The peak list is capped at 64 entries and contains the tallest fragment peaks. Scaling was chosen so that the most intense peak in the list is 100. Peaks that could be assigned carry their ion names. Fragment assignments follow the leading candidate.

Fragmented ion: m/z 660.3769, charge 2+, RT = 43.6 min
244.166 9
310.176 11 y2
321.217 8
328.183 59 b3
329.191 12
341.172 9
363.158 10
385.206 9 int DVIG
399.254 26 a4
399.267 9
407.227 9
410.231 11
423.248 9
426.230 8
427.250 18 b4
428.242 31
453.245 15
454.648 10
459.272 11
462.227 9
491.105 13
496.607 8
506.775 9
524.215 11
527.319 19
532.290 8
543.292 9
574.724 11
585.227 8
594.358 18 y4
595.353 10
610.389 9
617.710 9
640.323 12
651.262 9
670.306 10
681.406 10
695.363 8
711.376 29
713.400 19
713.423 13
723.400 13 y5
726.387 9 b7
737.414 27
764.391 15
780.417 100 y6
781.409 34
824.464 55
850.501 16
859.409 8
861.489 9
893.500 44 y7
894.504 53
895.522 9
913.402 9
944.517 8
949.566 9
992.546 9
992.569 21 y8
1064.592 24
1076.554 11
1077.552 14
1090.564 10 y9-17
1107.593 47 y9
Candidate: IVDVIGEK(carb)IYK (prob. 85%)
PTMs: carbamylation on K8 | Chemical formula: C61H102N14O18 | Monoisotopic mass: 1318.7497 Da | Explained intensity: 35% | Cleavages seen: 7 of 10 | Residues whose order the peaks leave open: I1-V2, K8-I9, Y10-K11

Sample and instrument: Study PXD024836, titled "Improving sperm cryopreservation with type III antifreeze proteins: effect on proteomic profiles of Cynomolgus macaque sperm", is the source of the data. Conditions of this sample: organism: Macaca fascicularis; material: sperm. Proteins were cut into peptides with trypsin. Instrument | timsTOF Pro.